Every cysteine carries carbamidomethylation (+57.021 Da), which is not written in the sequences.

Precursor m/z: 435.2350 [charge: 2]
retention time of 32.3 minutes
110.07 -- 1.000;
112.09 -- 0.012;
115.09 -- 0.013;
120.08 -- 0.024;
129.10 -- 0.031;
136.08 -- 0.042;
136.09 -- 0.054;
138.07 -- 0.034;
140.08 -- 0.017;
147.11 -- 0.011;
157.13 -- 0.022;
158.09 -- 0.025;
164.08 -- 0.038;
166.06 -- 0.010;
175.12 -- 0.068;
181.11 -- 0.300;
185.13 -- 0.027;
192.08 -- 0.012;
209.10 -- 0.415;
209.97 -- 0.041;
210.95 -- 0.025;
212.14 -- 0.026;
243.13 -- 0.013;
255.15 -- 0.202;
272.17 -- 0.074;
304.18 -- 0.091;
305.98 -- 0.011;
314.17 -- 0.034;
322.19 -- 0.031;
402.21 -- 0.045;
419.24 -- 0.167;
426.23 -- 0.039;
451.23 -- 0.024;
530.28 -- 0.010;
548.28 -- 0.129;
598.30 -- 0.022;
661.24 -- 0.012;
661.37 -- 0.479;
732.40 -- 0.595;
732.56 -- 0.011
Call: HAIEFPR
Confidence: 0.99
Mass error: -0.1 ppm | Species: Clostridioides difficile | Order taken from the database: none
Peak labels:
* 110.07 = immonium H
* 112.09 = immonium R-NH3
* 120.08 = immonium F
* 157.13 = AI-CO internal
* 158.09 = y1-NH3
* 175.12 = y1
* 181.11 = a2
* 185.13 = AI internal
* 209.10 = b2
* 243.13 = IE internal
* 255.15 = y2-NH3
* 272.17 = y2
* 304.18 = b3-H2O
* 314.17 = AIE internal
* 322.19 = b3
* 402.21 = y3-NH3
* 419.24 = y3
* 426.23 = precursor-H2O 2+
* 451.23 = b4
* 530.28 = y4-H2O
* 548.28 = y4
* 598.30 = b5
* 661.37 = y5
* 732.40 = y6

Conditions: The biological source of the sample is Clostridioides difficile 630. The sample: strain: 630; material: spores; extract: total spore proteins, urea 8 M. Protease used: trypsin. Spectra from Q Exactive HF, fragmentation method HCD.